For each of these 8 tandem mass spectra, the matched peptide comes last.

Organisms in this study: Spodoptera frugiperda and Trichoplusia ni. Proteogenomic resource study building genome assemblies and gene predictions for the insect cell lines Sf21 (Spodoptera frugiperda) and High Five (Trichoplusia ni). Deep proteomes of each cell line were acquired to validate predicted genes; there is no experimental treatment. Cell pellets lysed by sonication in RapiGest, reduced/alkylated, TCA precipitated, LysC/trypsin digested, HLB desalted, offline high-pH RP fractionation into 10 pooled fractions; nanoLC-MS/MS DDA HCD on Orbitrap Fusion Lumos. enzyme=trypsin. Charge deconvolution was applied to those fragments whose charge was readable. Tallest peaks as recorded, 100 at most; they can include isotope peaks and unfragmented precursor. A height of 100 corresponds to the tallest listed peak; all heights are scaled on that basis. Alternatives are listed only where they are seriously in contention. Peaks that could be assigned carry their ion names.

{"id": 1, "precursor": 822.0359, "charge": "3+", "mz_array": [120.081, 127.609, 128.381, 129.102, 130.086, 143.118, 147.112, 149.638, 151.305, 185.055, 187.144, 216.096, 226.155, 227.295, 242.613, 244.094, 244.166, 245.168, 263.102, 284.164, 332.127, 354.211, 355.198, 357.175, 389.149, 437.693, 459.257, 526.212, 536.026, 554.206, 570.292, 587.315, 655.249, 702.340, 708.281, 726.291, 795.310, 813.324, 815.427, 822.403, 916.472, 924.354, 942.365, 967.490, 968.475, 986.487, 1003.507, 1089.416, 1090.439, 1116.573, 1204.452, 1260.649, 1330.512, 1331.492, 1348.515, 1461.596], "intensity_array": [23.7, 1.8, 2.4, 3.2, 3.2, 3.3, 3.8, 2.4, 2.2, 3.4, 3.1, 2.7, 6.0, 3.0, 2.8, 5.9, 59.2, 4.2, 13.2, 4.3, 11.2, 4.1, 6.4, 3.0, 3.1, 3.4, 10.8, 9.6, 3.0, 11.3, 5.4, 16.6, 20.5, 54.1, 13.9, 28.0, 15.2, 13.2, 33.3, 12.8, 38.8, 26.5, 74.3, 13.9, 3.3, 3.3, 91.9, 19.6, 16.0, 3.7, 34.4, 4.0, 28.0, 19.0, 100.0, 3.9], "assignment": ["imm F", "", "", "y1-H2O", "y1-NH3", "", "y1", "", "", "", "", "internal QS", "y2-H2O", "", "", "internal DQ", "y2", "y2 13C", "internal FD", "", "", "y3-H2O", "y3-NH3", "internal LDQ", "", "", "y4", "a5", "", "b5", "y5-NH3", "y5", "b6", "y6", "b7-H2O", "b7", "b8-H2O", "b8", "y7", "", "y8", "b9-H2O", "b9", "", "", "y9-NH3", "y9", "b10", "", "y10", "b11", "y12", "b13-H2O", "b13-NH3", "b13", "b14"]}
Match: [-17.0265]-QSSMHTASEFDSGLSTLDQSQPK
How sure: 0.99
Calculated mass: 2463.0860 Da | Error: -0.1 ppm | Share of listed intensity explained: 90%

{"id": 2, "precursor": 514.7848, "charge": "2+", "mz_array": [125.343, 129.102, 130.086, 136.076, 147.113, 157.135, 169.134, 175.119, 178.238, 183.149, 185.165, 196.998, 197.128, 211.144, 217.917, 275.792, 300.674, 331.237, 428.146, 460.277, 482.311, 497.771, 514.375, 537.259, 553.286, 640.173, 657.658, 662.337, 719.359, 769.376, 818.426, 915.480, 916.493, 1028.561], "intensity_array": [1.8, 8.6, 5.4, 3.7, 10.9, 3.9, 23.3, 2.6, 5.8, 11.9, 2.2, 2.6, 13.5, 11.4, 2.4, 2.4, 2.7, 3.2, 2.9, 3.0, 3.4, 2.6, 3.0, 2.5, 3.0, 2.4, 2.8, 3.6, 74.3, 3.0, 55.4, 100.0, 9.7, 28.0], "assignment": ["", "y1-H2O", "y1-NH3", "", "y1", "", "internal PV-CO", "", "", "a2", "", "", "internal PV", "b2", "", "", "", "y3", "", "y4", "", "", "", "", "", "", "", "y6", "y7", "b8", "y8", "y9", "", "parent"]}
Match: LPVGSDEALK
How sure: 0.99
Calculated mass: 1027.5550 Da | Error: +0.1 ppm | Share of listed intensity explained: 85%

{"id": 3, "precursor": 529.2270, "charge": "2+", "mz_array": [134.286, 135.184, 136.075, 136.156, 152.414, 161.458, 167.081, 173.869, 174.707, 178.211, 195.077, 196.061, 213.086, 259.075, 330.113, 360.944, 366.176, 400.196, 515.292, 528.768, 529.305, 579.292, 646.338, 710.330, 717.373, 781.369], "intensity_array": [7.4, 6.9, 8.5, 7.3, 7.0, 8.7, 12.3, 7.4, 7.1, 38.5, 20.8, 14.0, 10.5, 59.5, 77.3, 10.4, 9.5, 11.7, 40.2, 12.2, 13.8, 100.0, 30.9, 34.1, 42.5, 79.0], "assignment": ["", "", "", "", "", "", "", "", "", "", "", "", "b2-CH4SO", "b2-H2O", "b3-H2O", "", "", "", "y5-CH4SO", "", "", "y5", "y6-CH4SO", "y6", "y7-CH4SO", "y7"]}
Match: EM[+15.9949]AMGVM[+15.9949]TR
How sure: 0.90
Calculated mass: 1056.4402 Da | Error: -0.7 ppm | Share of listed intensity explained: 70%

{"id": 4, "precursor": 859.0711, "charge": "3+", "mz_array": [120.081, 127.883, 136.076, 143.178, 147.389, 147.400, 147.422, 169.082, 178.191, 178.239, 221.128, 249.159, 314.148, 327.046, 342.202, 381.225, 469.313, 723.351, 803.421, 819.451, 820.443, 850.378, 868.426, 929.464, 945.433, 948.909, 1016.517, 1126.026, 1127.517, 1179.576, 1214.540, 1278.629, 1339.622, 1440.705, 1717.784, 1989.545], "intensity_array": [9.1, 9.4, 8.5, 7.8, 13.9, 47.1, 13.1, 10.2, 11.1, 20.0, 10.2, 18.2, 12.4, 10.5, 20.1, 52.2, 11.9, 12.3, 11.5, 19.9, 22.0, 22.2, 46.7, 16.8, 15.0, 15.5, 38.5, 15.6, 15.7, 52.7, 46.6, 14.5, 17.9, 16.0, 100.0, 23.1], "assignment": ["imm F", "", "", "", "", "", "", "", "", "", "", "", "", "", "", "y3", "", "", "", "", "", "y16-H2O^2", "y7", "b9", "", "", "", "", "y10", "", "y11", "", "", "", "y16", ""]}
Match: LSGEQIETAVVSM[+15.9949]SGDSPDFQPHK
How sure: 0.90
Calculated mass: 2574.1908 Da | Error: +0.3 ppm | Share of listed intensity explained: 38% | Species: Trichoplusia ni

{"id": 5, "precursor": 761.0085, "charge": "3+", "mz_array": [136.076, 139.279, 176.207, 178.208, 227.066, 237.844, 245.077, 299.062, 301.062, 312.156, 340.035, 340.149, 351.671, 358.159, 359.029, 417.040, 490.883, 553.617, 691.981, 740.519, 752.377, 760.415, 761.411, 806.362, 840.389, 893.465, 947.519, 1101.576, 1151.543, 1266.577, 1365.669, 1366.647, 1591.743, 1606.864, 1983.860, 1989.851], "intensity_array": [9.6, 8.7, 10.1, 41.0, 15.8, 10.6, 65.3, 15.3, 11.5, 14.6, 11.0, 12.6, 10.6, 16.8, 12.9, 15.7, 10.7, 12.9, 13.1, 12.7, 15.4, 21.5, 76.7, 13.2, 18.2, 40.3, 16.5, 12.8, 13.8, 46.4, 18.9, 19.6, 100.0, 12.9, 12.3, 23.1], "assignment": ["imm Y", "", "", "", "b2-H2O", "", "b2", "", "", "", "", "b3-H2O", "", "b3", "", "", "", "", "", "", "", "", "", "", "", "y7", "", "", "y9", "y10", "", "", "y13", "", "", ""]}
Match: EDLMNSPEVDEEGYC[+57.0215]IRPK
How sure: 0.90
Calculated mass: 2280.0038 Da | Error: -0.1 ppm | Share of listed intensity explained: 40% | Species: Trichoplusia ni

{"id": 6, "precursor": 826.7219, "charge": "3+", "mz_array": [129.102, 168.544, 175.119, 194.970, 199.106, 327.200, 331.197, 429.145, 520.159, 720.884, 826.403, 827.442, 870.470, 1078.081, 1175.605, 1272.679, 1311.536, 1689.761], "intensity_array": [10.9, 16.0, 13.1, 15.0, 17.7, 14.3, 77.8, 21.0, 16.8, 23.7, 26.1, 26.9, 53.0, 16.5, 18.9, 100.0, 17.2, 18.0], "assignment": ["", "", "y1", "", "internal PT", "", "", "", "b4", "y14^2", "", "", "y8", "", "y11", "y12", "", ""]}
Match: [+42.0106]-MEC[+57.0215]GVAAGGYPAPPAHPALSPTER
How sure: 0.90
Calculated mass: 2477.1468 Da | Error: -1.2 ppm | Share of listed intensity explained: 48% | Species: Trichoplusia ni

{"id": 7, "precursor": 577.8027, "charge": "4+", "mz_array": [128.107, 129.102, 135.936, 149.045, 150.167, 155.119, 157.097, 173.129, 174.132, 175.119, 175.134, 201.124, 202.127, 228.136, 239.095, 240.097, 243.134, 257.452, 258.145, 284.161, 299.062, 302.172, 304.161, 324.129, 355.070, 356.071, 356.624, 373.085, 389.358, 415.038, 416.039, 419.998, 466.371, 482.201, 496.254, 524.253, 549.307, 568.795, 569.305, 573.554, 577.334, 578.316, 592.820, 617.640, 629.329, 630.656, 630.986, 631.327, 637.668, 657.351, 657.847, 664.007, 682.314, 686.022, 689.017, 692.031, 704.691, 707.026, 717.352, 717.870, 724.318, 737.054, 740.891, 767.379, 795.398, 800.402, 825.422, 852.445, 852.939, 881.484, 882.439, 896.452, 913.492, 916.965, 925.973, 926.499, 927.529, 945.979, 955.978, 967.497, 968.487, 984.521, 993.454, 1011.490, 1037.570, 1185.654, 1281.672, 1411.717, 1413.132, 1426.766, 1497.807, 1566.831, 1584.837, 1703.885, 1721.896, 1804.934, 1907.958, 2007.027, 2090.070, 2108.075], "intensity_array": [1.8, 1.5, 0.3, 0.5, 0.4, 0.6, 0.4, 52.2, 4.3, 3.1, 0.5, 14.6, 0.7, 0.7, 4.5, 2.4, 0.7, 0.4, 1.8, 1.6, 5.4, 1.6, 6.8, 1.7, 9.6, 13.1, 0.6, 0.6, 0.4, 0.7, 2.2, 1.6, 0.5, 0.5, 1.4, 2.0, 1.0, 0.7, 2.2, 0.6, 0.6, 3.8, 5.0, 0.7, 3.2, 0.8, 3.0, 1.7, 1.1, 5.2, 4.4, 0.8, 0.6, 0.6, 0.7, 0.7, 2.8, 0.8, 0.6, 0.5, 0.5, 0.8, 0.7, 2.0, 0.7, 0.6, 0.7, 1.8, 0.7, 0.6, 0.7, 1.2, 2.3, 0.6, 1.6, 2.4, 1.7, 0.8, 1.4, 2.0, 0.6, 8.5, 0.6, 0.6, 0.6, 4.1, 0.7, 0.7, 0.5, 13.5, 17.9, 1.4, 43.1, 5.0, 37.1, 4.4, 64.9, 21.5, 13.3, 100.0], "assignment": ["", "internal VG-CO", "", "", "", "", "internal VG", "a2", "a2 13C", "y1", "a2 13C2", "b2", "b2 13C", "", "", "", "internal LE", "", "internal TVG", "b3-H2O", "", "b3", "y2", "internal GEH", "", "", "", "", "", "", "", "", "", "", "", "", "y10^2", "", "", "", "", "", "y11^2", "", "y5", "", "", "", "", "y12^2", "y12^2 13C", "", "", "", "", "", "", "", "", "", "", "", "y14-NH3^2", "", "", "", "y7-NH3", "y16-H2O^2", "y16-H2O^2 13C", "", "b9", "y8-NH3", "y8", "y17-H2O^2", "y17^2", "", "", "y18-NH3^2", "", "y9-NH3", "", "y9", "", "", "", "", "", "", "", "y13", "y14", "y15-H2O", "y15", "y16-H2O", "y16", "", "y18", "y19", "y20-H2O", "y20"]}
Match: TVTVGEHSALESLAAGRPVEER
How sure: 0.99
Calculated mass: 2307.1819 Da | Error: -0.1 ppm | Share of listed intensity explained: 82% | Species: Trichoplusia ni

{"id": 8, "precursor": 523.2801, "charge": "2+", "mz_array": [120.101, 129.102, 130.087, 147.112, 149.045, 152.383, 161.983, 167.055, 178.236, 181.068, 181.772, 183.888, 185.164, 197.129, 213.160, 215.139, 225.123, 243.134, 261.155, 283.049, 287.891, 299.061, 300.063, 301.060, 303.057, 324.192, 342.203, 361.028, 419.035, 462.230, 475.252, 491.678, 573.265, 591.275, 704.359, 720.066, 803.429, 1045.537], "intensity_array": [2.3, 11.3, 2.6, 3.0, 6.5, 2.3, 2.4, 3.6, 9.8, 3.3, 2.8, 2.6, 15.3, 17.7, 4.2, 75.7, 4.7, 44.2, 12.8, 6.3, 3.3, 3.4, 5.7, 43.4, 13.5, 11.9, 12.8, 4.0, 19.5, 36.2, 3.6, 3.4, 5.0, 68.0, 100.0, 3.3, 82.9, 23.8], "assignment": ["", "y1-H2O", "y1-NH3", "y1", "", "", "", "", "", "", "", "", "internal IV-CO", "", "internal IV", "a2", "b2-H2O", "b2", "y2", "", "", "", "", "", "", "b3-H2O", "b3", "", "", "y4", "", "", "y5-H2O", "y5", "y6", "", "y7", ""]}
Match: EIVLESNNK
How sure: 0.99
Calculated mass: 1044.5451 Da | Error: +0.5 ppm | Share of listed intensity explained: 72%